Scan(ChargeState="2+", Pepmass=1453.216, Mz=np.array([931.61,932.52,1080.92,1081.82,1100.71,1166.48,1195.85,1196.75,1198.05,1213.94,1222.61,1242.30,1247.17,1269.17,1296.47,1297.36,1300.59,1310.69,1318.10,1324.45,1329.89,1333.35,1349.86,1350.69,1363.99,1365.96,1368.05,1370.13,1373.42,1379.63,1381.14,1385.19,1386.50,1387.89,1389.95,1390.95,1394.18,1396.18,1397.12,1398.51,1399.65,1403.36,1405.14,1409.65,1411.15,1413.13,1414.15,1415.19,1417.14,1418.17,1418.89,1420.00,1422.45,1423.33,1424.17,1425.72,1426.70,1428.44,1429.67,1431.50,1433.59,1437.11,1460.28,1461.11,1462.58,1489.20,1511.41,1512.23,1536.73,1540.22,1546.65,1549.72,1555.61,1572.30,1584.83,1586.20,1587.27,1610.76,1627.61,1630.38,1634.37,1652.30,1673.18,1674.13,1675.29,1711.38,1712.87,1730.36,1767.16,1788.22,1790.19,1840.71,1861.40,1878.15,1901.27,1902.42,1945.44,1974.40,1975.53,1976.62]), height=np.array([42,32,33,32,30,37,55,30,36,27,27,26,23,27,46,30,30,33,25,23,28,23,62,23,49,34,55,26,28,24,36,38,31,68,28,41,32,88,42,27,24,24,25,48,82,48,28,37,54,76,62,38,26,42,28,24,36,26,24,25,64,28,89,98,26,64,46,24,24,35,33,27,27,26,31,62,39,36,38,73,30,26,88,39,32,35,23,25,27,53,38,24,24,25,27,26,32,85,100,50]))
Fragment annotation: [(1080.92, "y10"), (1195.85, "y11 +D"), (1489.20, "y14 +GHV"), (1586.20, "y15 +P"), (1673.18, "y16 +S"), (1788.22, "y17 +D"), (1901.27, "y18 +I"), (1396.18, "y26++"), (1418.17, "b13"), (1196.75, "y11 iso1"), (1587.27, "y15 iso1"), (1674.13, "y16 iso1"), (1902.42, "y18 iso1")]
Putative peptide: DGSEYLINLIDSPGHVDFSSEVTAALR [90%]
Chemical formula: C127H197N33O45; Monoisotopic mass: 2904.4141 Da; Cleavages seen: 8 of 26

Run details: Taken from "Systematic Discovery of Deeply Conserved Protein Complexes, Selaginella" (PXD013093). The sample material stems from Selaginella moellendorffii. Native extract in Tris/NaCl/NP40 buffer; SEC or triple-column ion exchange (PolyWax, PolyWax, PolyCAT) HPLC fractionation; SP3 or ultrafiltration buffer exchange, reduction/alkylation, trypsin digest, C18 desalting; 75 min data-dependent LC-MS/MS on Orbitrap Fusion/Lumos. Sample details: run type: fraction series; material: green tissue; extract: native protein extract, size exclusion chromatography; fraction: SEC fraction 20. Enzyme used for proteolysis: trypsin. The measurements were made on Orbitrap Fusion Lumos. Fragment m/z values are accurate only to about 0.5.